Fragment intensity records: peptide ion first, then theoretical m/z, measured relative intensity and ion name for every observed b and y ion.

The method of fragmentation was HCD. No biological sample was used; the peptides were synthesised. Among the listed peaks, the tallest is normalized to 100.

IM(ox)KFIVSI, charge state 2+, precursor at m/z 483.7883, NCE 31
132.102 42 y1
219.134 100 y2
261.127 14 b2
318.202 3 y3
325.191 1 b5²⁺
374.725 1 b6²⁺
389.222 7 b3
418.241 3 b7²⁺
536.290 27 b4
649.374 25 b5
706.450 13 y6
748.443 14 b6
835.475 7 b7
853.485 13 y7

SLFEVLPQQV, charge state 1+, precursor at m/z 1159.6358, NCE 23
246.145 3 y2
471.256 100 y4
477.234 2 b4
576.303 10 b5
584.340 16 y5
683.409 2 y6
689.387 15 b6
786.440 1 b7
914.498 3 b8
959.520 1 y8
1042.557 9 b9

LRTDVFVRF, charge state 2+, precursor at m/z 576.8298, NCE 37
166.086 22 y1
270.192 17 b2
322.187 10 y2
366.706 2 b6²⁺
371.240 5 b3
421.256 15 y3
442.237 3 y7²⁺
486.267 100 b4
494.290 33 b8²⁺
568.324 38 y4
585.336 65 b5
667.393 71 y5
732.404 94 b6
782.420 23 y6
831.472 29 b7
883.467 72 y7

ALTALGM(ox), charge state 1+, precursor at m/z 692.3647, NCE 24
166.053 2 y1
185.128 4 b2
223.075 8 y2
286.176 3 b3
336.159 39 y3
357.213 40 b4
407.196 24 y4
470.297 100 b5
508.244 31 y5
527.319 37 b6

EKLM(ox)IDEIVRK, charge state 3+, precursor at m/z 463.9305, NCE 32
147.113 16 y1
201.645 5 y3²⁺
258.145 4 b2
258.187 21 y4²⁺
303.214 19 y2
322.708 11 y5²⁺
371.229 8 b3
380.222 12 y6²⁺
402.282 100 y3
436.764 12 y7²⁺
510.281 16 y8²⁺
515.366 61 y4
518.264 13 b4
566.823 28 y9²⁺
622.339 4 b10²⁺
630.871 7 y10²⁺
631.348 15 b5
644.409 60 y5
746.375 6 b6
759.436 56 y6
872.520 24 y7
875.418 7 b7
1019.555 1 y8

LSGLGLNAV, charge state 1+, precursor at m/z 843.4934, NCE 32
118.086 1 y1
189.123 9 y2
201.123 10 b2
258.145 39 b3
303.166 24 y3
371.229 15 b4
416.250 6 y4
428.250 100 b5
473.272 7 y5
541.334 34 b6
586.356 6 y6
643.377 8 y7
655.377 23 b7
726.414 35 b8
730.409 4 y8

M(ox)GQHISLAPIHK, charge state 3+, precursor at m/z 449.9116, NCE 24
147.113 18 y1
235.594 3 b4²⁺
247.658 33 y4²⁺
283.176 12 y5²⁺
284.172 19 y2
292.136 5 b5²⁺
335.652 16 b6²⁺
383.235 8 y7²⁺
392.195 15 b7²⁺
427.713 12 b8²⁺
439.777 9 y8²⁺
470.182 27 b4
494.309 100 y4
508.306 11 y9²⁺
565.346 44 y5
583.266 3 b5
600.846 31 y11²⁺
670.298 22 b6
678.430 24 y6
765.462 47 y7
783.382 20 b7
854.419 15 b8
1064.556 3 b10

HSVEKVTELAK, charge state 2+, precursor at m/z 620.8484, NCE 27
147.113 40 y1
218.150 34 y2
225.098 100 b2
324.167 17 b3
331.234 23 y3
453.209 15 b4
460.277 4 y4
512.277 13 b9²⁺
547.796 32 b10²⁺
552.319 74 y10²⁺
561.324 16 y5
581.304 9 b5
660.393 19 y6
680.373 9 b6
781.420 4 b7
788.488 22 y7
910.463 16 b8
917.530 35 y8
1016.599 92 y9
1023.547 23 b9
1094.584 25 b10
1103.631 70 y10

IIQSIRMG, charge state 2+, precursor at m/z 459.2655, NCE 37
207.080 2 y2
227.175 9 b2
363.181 8 y3
476.265 8 y4
563.297 40 y5
691.356 100 y6
804.440 20 y7